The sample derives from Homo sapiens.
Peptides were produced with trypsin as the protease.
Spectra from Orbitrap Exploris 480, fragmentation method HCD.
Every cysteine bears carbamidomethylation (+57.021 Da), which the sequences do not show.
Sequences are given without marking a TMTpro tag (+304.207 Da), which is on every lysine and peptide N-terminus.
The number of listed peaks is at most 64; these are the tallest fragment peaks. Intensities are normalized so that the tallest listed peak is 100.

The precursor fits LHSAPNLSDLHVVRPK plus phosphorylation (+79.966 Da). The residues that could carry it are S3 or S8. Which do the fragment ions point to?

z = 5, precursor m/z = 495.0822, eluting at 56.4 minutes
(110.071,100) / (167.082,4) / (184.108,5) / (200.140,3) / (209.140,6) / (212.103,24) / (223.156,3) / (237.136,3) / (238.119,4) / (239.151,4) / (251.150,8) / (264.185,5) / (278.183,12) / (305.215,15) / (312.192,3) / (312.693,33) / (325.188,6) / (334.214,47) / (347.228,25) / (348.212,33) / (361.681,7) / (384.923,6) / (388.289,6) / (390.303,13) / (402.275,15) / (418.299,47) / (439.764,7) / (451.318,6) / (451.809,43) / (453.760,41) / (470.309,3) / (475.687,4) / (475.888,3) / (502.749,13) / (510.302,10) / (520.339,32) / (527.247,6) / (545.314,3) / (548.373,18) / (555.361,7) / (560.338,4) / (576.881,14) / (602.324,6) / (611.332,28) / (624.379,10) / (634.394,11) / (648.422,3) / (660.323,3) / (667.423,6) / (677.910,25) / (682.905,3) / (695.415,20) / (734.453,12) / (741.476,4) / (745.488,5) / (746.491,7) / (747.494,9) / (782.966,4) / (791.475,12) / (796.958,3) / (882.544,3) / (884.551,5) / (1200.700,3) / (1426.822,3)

The assignment to S3 agrees with b6++ at 502.749, y9++ at 677.910 and y10++ at 734.453, while the assignment to S8 does not. The position is S3, as in LHS[+79.9663]APNLSDLHVVRPK.

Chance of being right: 99%
Fragment annotation: 110.07 (imm(H)), 184.11 (internal PN-CO), 209.14 (internal HV-CO), 212.10 (internal PN), 223.16 (internal LH-CO), 237.14 (internal HV), 251.15 (internal LH), 278.18 (b2++), 305.22 (intact tag), 312.69 (b3-H3PO4++), 325.19 (internal PNL), 347.23 (y6+++), 348.21 (b4-H3PO4++), 361.68 (b3++), 384.92 (y7+++), 390.30 (a1+), 402.28 (y4++), 418.30 (b1+), 451.32 (y1+), 451.81 (y5++), 453.76 (b6-H3PO4++), 502.75 (b6++), 510.30 (b7-H3PO4++), 520.34 (y6++), 527.25 (internal PNLSD), 548.37 (y2+), 555.36 (b2+), 560.34 (y12+++), 576.88 (y7++), 611.33 (b9-H3PO4++), 624.38 (b3-H3PO4+), 634.39 (y8++), 660.32 (b9++), 677.91 (y9++), 695.42 (b4-H3PO4+), 734.45 (y10++), 782.97 (y11-NH3++), 791.48 (y11++)